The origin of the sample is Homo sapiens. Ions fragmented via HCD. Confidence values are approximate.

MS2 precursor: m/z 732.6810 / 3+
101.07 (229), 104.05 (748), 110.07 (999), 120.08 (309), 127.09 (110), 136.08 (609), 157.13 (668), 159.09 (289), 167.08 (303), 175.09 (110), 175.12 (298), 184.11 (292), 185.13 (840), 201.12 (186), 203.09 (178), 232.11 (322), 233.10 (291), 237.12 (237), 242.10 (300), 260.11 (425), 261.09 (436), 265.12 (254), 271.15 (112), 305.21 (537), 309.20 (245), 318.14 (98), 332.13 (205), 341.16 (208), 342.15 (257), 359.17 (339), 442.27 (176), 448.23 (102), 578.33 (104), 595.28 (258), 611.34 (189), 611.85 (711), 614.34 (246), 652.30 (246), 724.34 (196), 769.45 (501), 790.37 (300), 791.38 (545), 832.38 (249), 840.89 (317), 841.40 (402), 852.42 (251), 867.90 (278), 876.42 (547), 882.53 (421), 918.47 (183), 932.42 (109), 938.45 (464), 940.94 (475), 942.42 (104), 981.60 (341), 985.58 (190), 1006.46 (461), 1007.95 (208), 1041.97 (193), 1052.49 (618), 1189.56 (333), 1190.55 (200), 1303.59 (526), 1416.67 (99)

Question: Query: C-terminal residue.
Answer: Arginine, symbol R.

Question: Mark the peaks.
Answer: [(175.12, "y1"), (448.23, "y3"), (791.38, "y6"), (938.45, "y7"), (1052.49, "y8"), (1189.56, "y9"), (595.28, "y9 2+"), (1303.59, "y10"), (652.30, "y10 2+"), (1416.67, "y11"), (790.37, "y12 2+"), (840.89, "y13 2+"), (876.42, "y14 2+"), (940.94, "y15 2+"), (1006.46, "y16 2+"), (1041.97, "y17 2+"), (185.13, "b2"), (832.38, "y13-NH3 2+"), (867.90, "y14-NH3 2+"), (932.42, "y15-NH3 2+"), (157.13, "a2"), (175.09, "int(AM-CO)"), (203.09, "int(AM)"), (233.10, "int(ME-CO)"), (237.12, "int(TY-CO)"), (261.09, "int(ME)"), (265.12, "int(TY)"), (332.13, "int(AME)"), (101.07, "imm Q"), (104.05, "imm M"), (110.07, "imm H"), (120.08, "imm F"), (136.08, "imm Y")]

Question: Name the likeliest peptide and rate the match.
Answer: LAMEATYINHNFSQQC[+57.0215]LR
Probability correct: 99%

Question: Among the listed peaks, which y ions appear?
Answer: y1, y3, y6, y7, y8, y9, y10, y11, y12, y13, y14, y15, y16 and y17.